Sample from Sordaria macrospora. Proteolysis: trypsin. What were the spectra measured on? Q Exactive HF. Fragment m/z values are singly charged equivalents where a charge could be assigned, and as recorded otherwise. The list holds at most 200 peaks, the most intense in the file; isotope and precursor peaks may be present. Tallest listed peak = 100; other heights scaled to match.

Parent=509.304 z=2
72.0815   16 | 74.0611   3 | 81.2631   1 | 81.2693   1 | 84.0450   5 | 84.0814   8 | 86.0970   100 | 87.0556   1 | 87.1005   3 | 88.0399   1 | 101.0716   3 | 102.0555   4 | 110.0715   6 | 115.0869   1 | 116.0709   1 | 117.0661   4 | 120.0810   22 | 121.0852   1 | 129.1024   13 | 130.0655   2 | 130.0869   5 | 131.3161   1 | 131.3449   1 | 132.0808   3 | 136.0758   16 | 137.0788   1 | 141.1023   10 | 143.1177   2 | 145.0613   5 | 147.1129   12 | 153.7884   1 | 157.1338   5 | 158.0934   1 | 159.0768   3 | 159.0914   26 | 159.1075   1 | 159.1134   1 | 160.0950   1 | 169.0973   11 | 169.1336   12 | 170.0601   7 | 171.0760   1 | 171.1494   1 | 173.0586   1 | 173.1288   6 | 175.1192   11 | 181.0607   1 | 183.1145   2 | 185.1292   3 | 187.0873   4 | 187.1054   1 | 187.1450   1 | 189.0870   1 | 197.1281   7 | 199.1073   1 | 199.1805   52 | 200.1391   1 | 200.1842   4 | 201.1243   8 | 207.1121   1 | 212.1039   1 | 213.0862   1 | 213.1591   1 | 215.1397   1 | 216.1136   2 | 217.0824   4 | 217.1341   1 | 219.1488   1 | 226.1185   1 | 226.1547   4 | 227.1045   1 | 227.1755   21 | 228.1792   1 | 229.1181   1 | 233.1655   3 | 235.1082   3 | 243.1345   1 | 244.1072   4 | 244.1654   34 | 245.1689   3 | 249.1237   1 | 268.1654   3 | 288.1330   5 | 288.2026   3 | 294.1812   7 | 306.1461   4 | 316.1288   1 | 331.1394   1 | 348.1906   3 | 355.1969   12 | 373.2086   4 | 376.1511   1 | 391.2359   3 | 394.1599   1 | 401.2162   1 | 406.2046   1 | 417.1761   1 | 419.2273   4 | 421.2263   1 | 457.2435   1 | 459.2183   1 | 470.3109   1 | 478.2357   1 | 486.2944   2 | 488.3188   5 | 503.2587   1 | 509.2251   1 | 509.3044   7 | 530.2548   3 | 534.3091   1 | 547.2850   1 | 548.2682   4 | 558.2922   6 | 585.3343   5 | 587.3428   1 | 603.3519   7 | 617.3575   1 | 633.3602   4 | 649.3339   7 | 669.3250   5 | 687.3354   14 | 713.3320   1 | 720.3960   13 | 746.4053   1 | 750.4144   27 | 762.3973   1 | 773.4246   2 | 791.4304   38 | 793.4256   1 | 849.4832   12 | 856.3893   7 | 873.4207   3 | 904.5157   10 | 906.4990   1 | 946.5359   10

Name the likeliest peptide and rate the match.
ILASFIEPK
Posterior probability: 0.99

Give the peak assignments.
Imm-L/I 86.0970, a2 199.1805, y7 791.4304, y2 244.1654, Imm-F 120.0810, b2 227.1755, y1-H2O 129.1024, y6 720.3960, y1 147.1129, y3-H2O 355.1969, y8 904.5157, Imm-K-NH3 84.0814, prec++ 509.3044, int ASF-H2O 288.1330, y1-NH3 130.0869, int LA-CO 157.1338, Imm-E-H2O 84.0450, a2 iso1 200.1842, int LASF 419.2273, y3 373.2086, y5 633.3602, int ASF 306.1461, y2-H2O 226.1547, Imm-E 102.0555, Imm-L/I iso1 87.1005, y2 iso1 245.1689, int AS 159.0768, int SF 235.1082, int SFI 348.1906, int LA 185.1292, y7-H2O 773.4246, y4 486.2944, int SF-CO 207.1121, int IE-CO 215.1397, int IE 243.1345, b2 iso1 228.1792, Imm-F iso1 121.0852, int EP 227.1045, int EP-CO 199.1073

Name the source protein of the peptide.
SH3 domain-containing protein (SMACR_06315, A0A8S9A014), residues 21 to 29.

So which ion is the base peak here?
Identity of m/z 86.0970: Imm-L/I - the immonium ion of leucine or isoleucine.

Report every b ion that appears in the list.
b2.

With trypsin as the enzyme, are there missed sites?
Missed sites: 0.